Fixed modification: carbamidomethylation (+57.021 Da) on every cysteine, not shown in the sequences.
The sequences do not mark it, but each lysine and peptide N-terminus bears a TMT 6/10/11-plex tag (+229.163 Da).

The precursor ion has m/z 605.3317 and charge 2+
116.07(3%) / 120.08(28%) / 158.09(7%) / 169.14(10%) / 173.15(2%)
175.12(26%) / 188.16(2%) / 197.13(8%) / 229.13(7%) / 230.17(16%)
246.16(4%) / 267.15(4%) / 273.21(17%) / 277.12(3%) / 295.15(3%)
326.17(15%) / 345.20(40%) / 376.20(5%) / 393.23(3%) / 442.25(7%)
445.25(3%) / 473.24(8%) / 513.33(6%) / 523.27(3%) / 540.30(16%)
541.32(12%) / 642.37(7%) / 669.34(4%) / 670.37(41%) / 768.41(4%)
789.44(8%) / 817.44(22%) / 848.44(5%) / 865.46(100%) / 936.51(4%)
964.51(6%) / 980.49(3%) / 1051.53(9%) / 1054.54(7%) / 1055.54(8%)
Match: DPVEFFAR
Match confidence: confident, 99%
Alternatives: n/a
PTMs: only the fixed ones; Formula: C54[13C]4H85N12[15N]O15; Calculated monoisotopic mass: 1208.6393 Da; Error: +7.9 ppm; Bond coverage: 7 of 7; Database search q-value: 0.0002; From protein: Swt1-like HEPN domain-containing protein (Dhaf_0639, B8FV58); Taxon: Desulfitobacterium hafniense; Residues the ladder does not order: none
Peak annotations: [(175.12, "y1"), (246.16, "y2"), (393.23, "y3"), (540.30, "y4"), (669.34, "y5"), (768.41, "y6"), (865.46, "y7"), (345.20, "b1"), (442.25, "b2"), (541.32, "b3"), (670.37, "b4"), (817.44, "b5"), (964.51, "b6"), (158.09, "y1-NH3"), (229.13, "y2-NH3"), (376.20, "y3-NH3"), (523.27, "y4-NH3"), (848.44, "y7-NH3"), (513.33, "a3"), (642.37, "a4"), (789.44, "a5"), (936.51, "a6"), (169.14, "internal-PV-CO"), (197.13, "internal-PV"), (267.15, "internal-FF-CO"), (277.12, "internal-EF"), (295.15, "internal-FF"), (326.17, "internal-PVE"), (473.24, "internal-PVEF"), (120.08, "F immonium"), (230.17, "tag ion")]

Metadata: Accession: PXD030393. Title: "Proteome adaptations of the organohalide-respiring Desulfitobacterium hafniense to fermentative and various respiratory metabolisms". The sample comes from Desulfitobacterium hafniense DCB-2. The sample: strain: DCB-2; material: cells; extract: OFF-Gel peptide fraction; fraction: 01. Protease: trypsin. The peptide ions were fragmented by HCD; the mass spectrometer was Orbitrap Fusion Lumos.